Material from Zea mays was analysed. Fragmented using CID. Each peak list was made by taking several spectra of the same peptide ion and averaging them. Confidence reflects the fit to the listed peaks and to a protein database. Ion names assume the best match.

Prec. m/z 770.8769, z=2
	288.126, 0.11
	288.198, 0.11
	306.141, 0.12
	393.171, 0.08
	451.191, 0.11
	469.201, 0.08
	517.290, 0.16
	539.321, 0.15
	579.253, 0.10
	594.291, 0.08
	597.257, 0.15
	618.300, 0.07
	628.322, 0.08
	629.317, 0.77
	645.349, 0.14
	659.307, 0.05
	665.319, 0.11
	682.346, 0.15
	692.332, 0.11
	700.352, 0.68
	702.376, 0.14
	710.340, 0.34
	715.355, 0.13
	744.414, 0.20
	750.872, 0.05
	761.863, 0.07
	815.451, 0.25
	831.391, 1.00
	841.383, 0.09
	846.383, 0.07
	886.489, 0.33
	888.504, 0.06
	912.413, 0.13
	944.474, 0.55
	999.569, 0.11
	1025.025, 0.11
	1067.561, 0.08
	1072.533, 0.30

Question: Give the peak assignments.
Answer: 288.198: y2; 629.317: y5; 700.352: y6; 831.391: y7; 944.474: y8; 1072.533: y9; 618.300: y10++; 306.141: b3; 469.201: b4; 597.257: b5; 710.340: b6; 841.383: b7; 912.413: b8; 682.346: y6-H2O; 288.126: b3-H2O; 451.191: b4-H2O; 579.253: b5-H2O; 692.332: b6-H2O; 761.863: precursor-H2O++; 393.171: internal TYQ

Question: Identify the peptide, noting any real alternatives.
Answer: GFTYQIMAPEDLR
Confidence: 99%

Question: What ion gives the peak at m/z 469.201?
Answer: The m/z 469.201 peak is b4, meaning the first 4 residues (GFTY), charge 1+.

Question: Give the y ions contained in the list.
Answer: y2, y5, y6, y7, y8, y9 and y10.

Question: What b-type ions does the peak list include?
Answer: b3, b4, b5, b6, b7 and b8.